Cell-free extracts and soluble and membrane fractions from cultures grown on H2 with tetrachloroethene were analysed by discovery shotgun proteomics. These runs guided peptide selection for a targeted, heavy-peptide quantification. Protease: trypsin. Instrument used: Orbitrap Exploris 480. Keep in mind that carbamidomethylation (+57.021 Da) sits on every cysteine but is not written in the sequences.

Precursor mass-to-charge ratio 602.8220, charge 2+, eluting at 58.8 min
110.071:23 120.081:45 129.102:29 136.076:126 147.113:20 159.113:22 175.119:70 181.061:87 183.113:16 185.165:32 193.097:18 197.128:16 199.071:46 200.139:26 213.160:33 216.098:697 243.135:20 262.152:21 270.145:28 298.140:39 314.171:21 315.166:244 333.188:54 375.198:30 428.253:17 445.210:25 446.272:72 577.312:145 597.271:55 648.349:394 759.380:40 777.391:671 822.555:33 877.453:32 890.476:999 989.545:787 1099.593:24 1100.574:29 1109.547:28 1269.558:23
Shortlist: {"SQVLEAMIASR": "very high, 99%"}
Modifications: none | Elemental formula: C50H89N15O17S | Mass error: +1.1 ppm | Cleavages seen: 9 of 10 | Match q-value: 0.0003 | Neutral mass: 1203.629 Da
Interpreted peaks:
175.119,y1
185.165,int VL-CO
199.071,b2-NH3
213.160,int VL
216.098,b2
243.135,int LE
262.152,y2
298.140,b3-NH3
314.171,int LEA
315.166,b3
333.188,y3
428.253,b4
445.210,int LEAM
446.272,y4
577.312,y5
648.349,y6
777.391,y7
890.476,y8
989.545,y9
1099.593,y10-H2O
1100.574,y10-NH3